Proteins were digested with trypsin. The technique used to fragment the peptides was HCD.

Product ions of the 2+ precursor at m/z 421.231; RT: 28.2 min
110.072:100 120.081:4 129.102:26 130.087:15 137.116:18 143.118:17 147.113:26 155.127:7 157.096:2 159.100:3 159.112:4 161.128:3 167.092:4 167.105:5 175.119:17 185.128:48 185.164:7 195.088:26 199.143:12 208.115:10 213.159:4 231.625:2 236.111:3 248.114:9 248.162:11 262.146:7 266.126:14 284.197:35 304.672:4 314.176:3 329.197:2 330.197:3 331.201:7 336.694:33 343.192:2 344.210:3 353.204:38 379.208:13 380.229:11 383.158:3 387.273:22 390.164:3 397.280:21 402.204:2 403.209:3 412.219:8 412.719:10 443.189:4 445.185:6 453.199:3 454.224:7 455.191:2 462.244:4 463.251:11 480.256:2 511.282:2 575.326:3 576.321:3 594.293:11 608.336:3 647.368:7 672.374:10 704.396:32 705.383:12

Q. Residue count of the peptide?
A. A total of 8 residues.

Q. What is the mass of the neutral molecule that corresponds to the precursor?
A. It is 840.447 Da, since (m/z − 1.00728) × 2 gives that value.

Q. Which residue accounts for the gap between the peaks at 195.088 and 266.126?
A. For a gap of 71.038, the match is alanine (A), with residue mass 71.037.

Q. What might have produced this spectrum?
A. HGAITNTK (confidence 99%)

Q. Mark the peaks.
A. 110.072 is immonium H; 129.102 is y1-H2O; 130.087 is y1-NH3; 147.113 is y1; 167.092 is a2; 185.128 is internal-AI; 195.088 is b2; 231.625 is b5-H2O 2+; 248.114 is b3-H2O; 248.162 is y2; 266.126 is b3; 379.208 is b4; 412.219 is precursor-H2O 2+; 412.719 is precursor-NH3 2+; 462.244 is b5-H2O; 463.251 is y4; 480.256 is b5; 594.293 is b6; 647.368 is y6; 704.396 is y7

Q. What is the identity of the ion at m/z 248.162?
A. The ion observed at m/z 248.162 is y2. It represents the last 2 residues (TK), charge 1+.

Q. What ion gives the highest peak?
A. The m/z 110.072 peak is immonium H, meaning the immonium ion of histidine.

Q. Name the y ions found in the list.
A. y1, y2, y4, y6 and y7.